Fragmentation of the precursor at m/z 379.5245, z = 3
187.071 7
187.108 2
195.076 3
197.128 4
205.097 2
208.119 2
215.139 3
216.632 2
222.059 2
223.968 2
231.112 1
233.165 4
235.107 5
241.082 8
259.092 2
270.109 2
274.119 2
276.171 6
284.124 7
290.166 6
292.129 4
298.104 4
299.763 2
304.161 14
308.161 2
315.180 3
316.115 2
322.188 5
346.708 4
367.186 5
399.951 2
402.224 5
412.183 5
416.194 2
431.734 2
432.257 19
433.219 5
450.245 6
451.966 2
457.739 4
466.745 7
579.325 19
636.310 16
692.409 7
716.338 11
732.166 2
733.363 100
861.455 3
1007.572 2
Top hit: EGEELFKER, probability 99%
PTMs: none
Molecular formula: C49H77N13O18
Error: +0.6 ppm
Matched intensity: 30%
Cleavages seen: 6 of 8
Organism: Chlorobaculum tepidum
Neutral mass: 1135.552 Da
Residues whose order the peaks leave open: E1-G2, E8-R9
Peak assignments: 304.161: y2, 432.257: y3, 216.632: y3^2+, 579.325: y4, 290.166: y4^2+, 692.409: y5, 346.708: y5^2+, 187.071: b2, 316.115: b3, 208.119: y3-17^2+, 402.224: y6-18^2+, 466.745: y7-18^2+, 298.104: b3-18
Likely interfering peptide: AGFKPGEQFR (3+), giving 322.188: y2, 450.245: y3, 636.310: y5, 733.363: y6, 861.455: y7

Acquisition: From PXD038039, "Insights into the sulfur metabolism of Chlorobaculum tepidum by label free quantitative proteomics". Sample species: Chlorobaculum tepidum TLS. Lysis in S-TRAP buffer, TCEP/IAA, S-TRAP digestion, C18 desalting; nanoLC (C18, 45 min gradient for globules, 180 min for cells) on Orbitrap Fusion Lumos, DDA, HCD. The proteins underwent trypsin digestion. Fragmentation type: HCD.